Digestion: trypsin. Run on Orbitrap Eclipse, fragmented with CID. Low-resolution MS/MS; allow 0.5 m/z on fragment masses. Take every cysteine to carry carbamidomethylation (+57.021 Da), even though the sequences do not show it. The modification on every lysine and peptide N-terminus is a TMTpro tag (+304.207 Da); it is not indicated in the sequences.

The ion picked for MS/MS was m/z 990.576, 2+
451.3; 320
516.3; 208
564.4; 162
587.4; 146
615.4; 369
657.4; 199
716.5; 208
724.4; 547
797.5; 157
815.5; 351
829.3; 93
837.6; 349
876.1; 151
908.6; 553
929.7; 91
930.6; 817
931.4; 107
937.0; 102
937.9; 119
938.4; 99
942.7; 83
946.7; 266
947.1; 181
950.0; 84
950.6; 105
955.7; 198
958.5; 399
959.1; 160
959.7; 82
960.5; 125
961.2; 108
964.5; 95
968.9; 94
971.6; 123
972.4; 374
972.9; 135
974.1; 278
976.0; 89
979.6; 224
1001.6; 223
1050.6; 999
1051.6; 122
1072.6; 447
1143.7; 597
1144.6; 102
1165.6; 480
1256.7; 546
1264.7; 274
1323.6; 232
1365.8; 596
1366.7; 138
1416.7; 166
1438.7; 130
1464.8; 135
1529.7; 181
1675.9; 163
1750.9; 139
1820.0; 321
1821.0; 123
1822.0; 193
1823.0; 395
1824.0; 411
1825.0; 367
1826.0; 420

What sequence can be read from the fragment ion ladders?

Charge 2+ and m/z 990.576 put the neutral mass of the precursor at 1979.137 Da.

Reading from the C-terminal end, the y series starts at water plus a proton (19.018):
y1 451.3: +432.3 = K(+304.21)
y2 564.4: +113.1 = L/I
y3 724.4: +160.0 = C(+57.02)
y4 837.6: +113.2 = L/I
y5 908.6: +71.0 = A
y6 979.6: +71.0 = A
y7 1050.6: +71.0 = A
y8 1165.6: +115.0 = D
y9 1264.7: +99.1 = V
y10 1365.8: +101.1 = T
y11 1464.8: +99.0 = V
Whole peptide (MH+) minus the last y ion: 515.3 = possibly N + P, after taking off the terminal +304.21 (order not shown)

The b series is read from the N-terminus and starts from a proton (1.007):
b2 516.3: +515.3 = possibly N + P, after taking off the terminal +304.21 (order not shown)
b3 615.4: +99.1 = V
b4 716.5: +101.1 = T
b5 815.5: +99.0 = V
b6 930.6: +115.1 = D
b7 1001.6: +71.0 = A
b8 1072.6: +71.0 = A
b9 1143.7: +71.1 = A
b10 1256.7: +113.0 = L/I
b11 1416.7: +160.0 = C(+57.02)
b12 1529.7: +113.0 = L/I
What is left from the last b ion to MH+ less water: 432.4 = K(+304.21)

From these steps alone: (515.3 Da)VTVDAAALCLK. L is written for L/I.

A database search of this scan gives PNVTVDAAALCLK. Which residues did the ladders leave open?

[+304.2071]-PN weighs 515.303, for the gap of 515.3.
Calculated mass 1979.137 Da; observed 1979.137 Da.

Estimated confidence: very high, 99%
Labelled peaks: 451.3 -> y1, 516.3 -> b2, 564.4 -> y2, 587.4 -> a3, 615.4 -> b3, 716.5 -> b4, 724.4 -> y3, 797.5 -> b5-H2O, 815.5 -> b5, 837.6 -> y4, 908.6 -> y5, 930.6 -> b6, 931.4 -> b6 iso1, 979.6 -> y6, 1001.6 -> b7, 1050.6 -> y7, 1051.6 -> y7 iso1, 1072.6 -> b8, 1143.7 -> b9, 1144.6 -> b9 iso1, 1165.6 -> y8, 1256.7 -> b10, 1264.7 -> y9, 1365.8 -> y10, 1366.7 -> y10 iso1, 1416.7 -> b11, 1464.8 -> y11, 1529.7 -> b12